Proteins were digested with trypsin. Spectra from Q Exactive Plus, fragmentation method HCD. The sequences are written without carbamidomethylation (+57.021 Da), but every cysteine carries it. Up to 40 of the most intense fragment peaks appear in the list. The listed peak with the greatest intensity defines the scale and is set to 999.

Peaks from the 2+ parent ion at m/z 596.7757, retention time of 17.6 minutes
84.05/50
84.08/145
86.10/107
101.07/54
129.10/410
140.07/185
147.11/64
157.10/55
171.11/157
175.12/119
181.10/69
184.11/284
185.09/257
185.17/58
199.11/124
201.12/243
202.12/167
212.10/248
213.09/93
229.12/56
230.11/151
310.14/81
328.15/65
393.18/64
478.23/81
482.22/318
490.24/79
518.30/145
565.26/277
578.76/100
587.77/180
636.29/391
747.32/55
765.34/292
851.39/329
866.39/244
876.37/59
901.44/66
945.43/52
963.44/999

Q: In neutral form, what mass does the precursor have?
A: Neutral mass: 1191.537 Da; formula: (m/z − 1.00728) × 2.

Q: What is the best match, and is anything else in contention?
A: {"QTPTEASSSER": "near certain"}

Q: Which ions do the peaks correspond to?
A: y9 963.44 | y6 636.29 | y9++ 482.22 | y7 765.34 | y5 565.26 | b2-H2O 212.10 | y8 866.39 | precursor-H2O++ 587.77 | a2 202.12 | TP-CO internal 171.11 | b2 230.11 | TP internal 199.11 | y1 175.12 | b2-NH3 213.09 | y4 478.23 | b3-NH3 310.14 | TP-H2O internal 181.10 | PTE internal 328.15 | y7-H2O 747.32 | a1 101.07 | y9-H2O 945.43 | immonium E-H2O 84.05

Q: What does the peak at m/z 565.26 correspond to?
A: Peak at m/z 565.26, assigned y5: the last 5 residues (SSSER), charge 1+.

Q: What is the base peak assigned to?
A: The annotation at m/z 963.44 is y9, which stands for the last 9 residues (PTEASSSER), charge 1+.